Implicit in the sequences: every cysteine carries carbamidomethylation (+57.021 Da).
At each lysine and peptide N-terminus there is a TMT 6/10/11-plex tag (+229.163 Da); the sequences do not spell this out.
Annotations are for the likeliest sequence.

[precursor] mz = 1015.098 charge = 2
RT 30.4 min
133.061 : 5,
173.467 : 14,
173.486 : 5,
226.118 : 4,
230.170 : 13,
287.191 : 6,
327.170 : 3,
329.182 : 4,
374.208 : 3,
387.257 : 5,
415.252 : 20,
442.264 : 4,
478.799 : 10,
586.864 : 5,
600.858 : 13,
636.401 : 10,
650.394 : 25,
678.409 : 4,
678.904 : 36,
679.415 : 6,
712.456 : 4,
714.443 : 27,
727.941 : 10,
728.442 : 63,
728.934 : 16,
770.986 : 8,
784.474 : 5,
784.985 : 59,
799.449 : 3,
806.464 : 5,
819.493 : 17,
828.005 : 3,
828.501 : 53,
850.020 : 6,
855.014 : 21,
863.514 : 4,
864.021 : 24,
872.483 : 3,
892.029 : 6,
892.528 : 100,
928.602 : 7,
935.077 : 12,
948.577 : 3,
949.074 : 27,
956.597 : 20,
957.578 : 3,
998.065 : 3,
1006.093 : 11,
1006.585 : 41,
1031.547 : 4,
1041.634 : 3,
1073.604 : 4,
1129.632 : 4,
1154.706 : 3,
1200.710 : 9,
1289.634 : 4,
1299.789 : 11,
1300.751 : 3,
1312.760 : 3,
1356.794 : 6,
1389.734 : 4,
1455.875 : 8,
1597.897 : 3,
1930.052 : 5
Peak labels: 133.061 -> y1 +N, 374.208 -> y4 +AGI, 1073.604 -> y11, 287.191 -> b1 +G, 415.252 -> b2 +Q, 956.597 -> b5 +PSK, 1200.710 -> b7 +PF, 1299.789 -> b8 +V, 650.394 -> b8^2, 1356.794 -> b9 +G, 678.904 -> b9^2, 1455.875 -> b10 +V, 728.442 -> b10^2, 784.985 -> b11^2 +L, 828.501 -> b12^2 +S, 864.021 -> b13^2 +A, 892.528 -> b14^2 +G, 949.074 -> b15^2 +I, 819.493 -> b12-18^2, 855.014 -> b13-18^2, 387.257 -> a2, 928.602 -> a5, 1006.093 -> p-18^2, 1006.585 -> p-17^2, 226.118 -> int QP, 329.182 -> int LSAG, 230.170 -> whole tag
Proposed peptide: GQPSKPFVGVLSAGIN
Conf.: 0.99
Modified residues: only the fixed ones | Calculated mass: 2028.1774 Da | Intensity explained: 72% | Bonds covered: 12 of 15 | Protein match: Maltose/maltodextrin-binding periplasmic protein (malE, P0AEX9) | Protein's organism: Escherichia coli | Precursor neutral mass: 2028.181 Da | Residues the ladder does not order: P3-K5, P6-F7

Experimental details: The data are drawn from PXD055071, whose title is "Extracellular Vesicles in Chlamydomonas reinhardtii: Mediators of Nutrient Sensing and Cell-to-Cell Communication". Species sampled: Chlamydomonas reinhardtii. Digestion enzyme: trypsin. Instrument = Orbitrap Fusion; fragmentation = HCD.